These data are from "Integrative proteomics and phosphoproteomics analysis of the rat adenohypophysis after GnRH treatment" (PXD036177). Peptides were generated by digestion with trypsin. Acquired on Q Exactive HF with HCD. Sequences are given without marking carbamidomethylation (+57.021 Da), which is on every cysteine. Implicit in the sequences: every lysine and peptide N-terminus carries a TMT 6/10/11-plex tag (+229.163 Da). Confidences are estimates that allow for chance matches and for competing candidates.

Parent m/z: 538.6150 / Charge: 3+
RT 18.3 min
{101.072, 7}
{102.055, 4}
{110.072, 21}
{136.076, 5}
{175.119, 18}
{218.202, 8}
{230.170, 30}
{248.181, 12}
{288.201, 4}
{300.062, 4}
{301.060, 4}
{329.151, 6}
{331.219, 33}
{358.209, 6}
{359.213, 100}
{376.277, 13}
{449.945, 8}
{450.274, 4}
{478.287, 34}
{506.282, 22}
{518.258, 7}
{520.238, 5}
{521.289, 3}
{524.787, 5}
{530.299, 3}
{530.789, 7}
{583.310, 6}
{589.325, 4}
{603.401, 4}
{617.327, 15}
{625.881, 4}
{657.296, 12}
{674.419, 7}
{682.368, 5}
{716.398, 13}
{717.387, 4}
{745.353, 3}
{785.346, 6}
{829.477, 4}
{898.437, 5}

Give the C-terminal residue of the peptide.
That is arginine (R).

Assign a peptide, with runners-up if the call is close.
#1 ACGVVLQHESER, probability 99%

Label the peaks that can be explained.
101.072  immonium Q
102.055  immonium E
110.072  immonium H
175.119  y1
230.170  tag ion
329.151  y5++
518.258  b3
520.238  y4
617.327  b4
657.296  y5
716.398  b5
785.346  y6
829.477  b6
898.437  y7